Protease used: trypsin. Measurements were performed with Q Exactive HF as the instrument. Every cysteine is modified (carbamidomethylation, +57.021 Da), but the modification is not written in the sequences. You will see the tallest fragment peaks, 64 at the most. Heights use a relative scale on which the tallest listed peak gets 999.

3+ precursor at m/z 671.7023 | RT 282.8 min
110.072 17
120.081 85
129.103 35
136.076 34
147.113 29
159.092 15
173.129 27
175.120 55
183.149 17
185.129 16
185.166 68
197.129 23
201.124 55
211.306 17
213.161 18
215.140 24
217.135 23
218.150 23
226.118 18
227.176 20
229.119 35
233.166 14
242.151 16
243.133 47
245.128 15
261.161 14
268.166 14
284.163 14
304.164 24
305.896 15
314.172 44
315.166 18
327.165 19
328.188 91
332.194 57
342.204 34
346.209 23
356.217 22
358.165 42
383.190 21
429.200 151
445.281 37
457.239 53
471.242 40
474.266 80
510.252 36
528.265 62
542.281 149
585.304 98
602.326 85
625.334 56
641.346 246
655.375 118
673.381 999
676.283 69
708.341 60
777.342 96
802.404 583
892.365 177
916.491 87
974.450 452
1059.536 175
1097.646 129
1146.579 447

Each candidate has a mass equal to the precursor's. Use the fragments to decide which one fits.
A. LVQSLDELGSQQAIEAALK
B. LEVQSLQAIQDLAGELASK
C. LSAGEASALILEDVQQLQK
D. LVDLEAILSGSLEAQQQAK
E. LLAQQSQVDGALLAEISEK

D.

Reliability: near certain
Peak labels: 129.103 -> y1-H2O; 147.113 -> y1; 185.166 -> a2; 201.124 -> y2-NH3; 213.161 -> b2; 218.150 -> y2; 314.172 -> LEA internal; 328.188 -> b3; 346.209 -> y3; 429.200 -> DLEA internal; 457.239 -> y4-NH3; 474.266 -> y4; 585.304 -> y5-NH3; 602.326 -> y5; 641.346 -> b6; 802.404 -> y7; 1059.536 -> y10; 1146.579 -> y11